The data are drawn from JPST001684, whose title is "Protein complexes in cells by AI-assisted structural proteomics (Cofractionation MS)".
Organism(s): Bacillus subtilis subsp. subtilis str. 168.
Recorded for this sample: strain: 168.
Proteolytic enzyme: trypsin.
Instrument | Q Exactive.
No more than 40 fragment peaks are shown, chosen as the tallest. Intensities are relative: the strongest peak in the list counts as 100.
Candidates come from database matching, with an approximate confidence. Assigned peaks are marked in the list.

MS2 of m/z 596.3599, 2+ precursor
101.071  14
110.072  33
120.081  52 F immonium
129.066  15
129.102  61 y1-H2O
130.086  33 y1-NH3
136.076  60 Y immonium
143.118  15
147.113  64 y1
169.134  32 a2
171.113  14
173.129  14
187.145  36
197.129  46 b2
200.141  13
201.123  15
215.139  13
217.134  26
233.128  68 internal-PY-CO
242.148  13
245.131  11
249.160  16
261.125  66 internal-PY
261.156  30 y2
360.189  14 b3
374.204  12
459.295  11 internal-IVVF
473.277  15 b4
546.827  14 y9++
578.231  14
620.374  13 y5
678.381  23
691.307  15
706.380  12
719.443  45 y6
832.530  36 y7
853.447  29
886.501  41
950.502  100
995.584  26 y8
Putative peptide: VPYIVVFLNK (99%)
Chemical formula: C60H94N12O13
Precursor error: -0.9 ppm
Share of listed intensity explained: 58%
From protein: Elongation factor Tu (tuf, P33166)
Residues: 129-138
Precursor neutral mass: 1190.705 Da
Termini: one end was not made by the enzyme